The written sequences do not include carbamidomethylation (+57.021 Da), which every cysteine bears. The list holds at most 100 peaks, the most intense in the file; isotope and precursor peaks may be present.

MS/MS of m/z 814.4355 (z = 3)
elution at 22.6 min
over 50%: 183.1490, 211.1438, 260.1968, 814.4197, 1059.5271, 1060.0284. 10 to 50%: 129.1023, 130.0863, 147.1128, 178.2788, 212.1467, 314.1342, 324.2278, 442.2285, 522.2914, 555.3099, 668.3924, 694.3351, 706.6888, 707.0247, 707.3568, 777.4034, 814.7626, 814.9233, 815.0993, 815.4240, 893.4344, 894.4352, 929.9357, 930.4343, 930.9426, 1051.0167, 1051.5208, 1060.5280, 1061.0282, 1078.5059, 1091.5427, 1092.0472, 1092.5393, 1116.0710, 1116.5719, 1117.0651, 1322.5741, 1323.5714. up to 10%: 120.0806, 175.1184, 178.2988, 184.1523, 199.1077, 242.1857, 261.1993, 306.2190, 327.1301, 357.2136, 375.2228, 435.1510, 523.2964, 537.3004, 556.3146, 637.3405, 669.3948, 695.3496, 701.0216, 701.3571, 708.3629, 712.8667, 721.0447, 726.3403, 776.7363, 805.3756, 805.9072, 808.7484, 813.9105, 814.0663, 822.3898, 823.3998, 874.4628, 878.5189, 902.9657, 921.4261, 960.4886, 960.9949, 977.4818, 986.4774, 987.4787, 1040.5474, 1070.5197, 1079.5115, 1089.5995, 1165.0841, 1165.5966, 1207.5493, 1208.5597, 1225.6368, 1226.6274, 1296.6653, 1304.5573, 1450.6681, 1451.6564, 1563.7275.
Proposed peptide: LPLPTDKILKDEGQAQGDFDIK, probability 0.99
Mods: none; Mass error: -0.1 ppm; Share of listed intensity explained: 71%; Bonds covered: 16 of 21; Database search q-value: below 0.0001; Organism: Mus musculus; Residues whose order the peaks leave open: P4-D6, K7-I8, G13-Q14, G17-D18
Labelled peaks:
147.1128 → y1
260.1968 → y2
375.2228 → y3
522.2914 → y4
694.3351 → y6
822.3898 → y7
893.4344 → y8
1078.5059 → y10
1207.5493 → y11
1322.5741 → y12
1450.6681 → y13
1563.7275 → y14
902.9657 → y16^2
1059.5271 → y19^2
706.6888 → y19^3
1116.0710 → y20^2
776.7363 → y21^3
211.1438 → b2
324.2278 → b3
637.3405 → b6
878.5189 → b8
874.4628 → b16^2
960.4886 → b18^2
1091.5427 → b20^2
129.1023 → y1-18
130.0863 → y1-17
242.1857 → y2-18
357.2136 → y3-18
805.3756 → y7-17
1304.5573 → y12-18
1051.0167 → y19-17^2
306.2190 → b3-18
183.1490 → a2
808.7484 → prec-17^3
199.1077 → internal PT
314.1342 → internal PTD
435.1510 → internal GDFD
442.2285 → internal PTDK
555.3099 → internal PTDKI
668.3924 → internal PTDKIL
120.0806 → immonium F
184.1523 → a2 isotope
212.1467 → b2 isotope
261.1993 → y2 isotope
523.2964 → y4 isotope
556.3146 → internal PTDKI isotope
669.3948 → internal PTDKIL isotope
707.0247 → y19^3 isotope
707.3568 → y19^3 2nd isotope
823.3998 → y7 isotope
894.4352 → y8 isotope
960.9949 → b18^2 isotope
1051.5208 → y19-17^2 isotope
1060.0284 → y19^2 isotope
1060.5280 → y19^2 2nd isotope
1061.0282 → y19^2 3rd isotope
1079.5115 → y10 isotope
1092.0472 → b20^2 isotope
1092.5393 → b20^2 2nd isotope
1116.5719 → y20^2 isotope
1117.0651 → y20^2 2nd isotope
1208.5597 → y11 isotope
1323.5714 → y12 isotope

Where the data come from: Sample species: Mus musculus. The sample: material: chromatoid body from testis; genotype: control (Smg6 floxed, Ngn3-Cre negative); extract: DDX4 immunoprecipitation (chromatoid body isolation). Digestion: trypsin. The measurements used LTQ Orbitrap Elite as the mass spectrometer and HCD for fragmentation.